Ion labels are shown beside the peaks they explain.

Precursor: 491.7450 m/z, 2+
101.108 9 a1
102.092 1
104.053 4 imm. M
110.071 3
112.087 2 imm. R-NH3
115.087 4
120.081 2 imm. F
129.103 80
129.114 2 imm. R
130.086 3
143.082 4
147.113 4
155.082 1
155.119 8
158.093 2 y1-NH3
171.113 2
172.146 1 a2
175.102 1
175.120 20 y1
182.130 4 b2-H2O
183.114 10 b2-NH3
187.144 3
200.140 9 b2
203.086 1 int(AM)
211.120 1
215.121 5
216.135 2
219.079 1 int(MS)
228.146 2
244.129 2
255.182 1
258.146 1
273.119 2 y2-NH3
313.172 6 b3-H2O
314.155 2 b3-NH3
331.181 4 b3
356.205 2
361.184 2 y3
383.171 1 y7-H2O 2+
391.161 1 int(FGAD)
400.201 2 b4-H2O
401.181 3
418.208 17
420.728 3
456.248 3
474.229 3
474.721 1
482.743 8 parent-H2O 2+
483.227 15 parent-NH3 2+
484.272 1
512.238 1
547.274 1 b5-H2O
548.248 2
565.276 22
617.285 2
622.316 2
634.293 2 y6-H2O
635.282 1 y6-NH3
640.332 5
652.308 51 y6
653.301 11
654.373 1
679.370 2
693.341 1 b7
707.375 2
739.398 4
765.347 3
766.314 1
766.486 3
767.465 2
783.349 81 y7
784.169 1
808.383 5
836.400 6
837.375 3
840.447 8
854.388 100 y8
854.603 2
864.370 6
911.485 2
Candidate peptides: {"KAMSFGADR": "99%"}
Modifications: none
Precursor mass error: +5.3 ppm
Cleavages seen: 6 of 8
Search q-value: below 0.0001
Protein match: Electron transfer flavoprotein small subunit (DEACI_2541, A0A8S0WZA0)
Species: Acididesulfobacillus acetoxydans
Residues the ladder does not order: S4-G6

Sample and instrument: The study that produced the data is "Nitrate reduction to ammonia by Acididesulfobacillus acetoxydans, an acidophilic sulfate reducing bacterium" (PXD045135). The sample was obtained from Acididesulfobacillus acetoxydans. Experimental condition: strain: DSM 29876; material: cells; medium: anoxic basal medium with glycerol and yeast extract; time: mid-exponential phase; treatment: nitrate as electron acceptor (20 mM nitrate). Peptides were produced with trypsin as the protease. Fragmentation: HCD; instrument: Orbitrap Exploris 480.